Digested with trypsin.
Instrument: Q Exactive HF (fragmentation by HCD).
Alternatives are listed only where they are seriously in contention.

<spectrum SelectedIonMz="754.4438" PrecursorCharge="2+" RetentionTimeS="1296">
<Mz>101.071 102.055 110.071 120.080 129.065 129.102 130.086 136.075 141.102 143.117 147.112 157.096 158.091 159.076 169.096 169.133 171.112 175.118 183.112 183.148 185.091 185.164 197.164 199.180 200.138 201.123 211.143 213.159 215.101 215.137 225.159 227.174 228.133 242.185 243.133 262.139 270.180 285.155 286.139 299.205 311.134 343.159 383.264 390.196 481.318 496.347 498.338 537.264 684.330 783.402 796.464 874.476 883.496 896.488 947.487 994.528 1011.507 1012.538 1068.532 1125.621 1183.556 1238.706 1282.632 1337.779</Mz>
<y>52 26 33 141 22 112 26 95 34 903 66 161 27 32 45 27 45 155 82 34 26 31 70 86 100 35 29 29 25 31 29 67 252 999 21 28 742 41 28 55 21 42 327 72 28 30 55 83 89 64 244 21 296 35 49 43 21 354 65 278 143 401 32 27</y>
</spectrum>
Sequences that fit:
- [Carbamidomethyl]-LVLIESPSNPLLR: 0.85
Error: -2.6 ppm; Cleavages seen: 8 of 12; Measured neutral mass: 1506.873 Da
Peak labels: imm. E = 102.06, a1 = 143.12, int(SP-CO) = 157.10, y1-NH3 = 158.09, b1 = 171.11, y1 = 175.12, int(PL-CO) = 183.15, int(SP) = 185.09, int(VL-CO) = 185.16, int(LI-CO) = 199.18, int(PL) = 211.14, int(VL) = 213.16, int(IE-CO) = 215.14, int(LI) = 227.17, a2 = 242.19, int(IE) = 243.13, b2 = 270.18, b3 = 383.26, b4 = 496.35, y4 = 498.34, y7 = 796.46, y8 = 883.50, y9-H2O = 994.53, y9 = 1012.54, y10 = 1125.62, y11 = 1238.71, y12 = 1337.78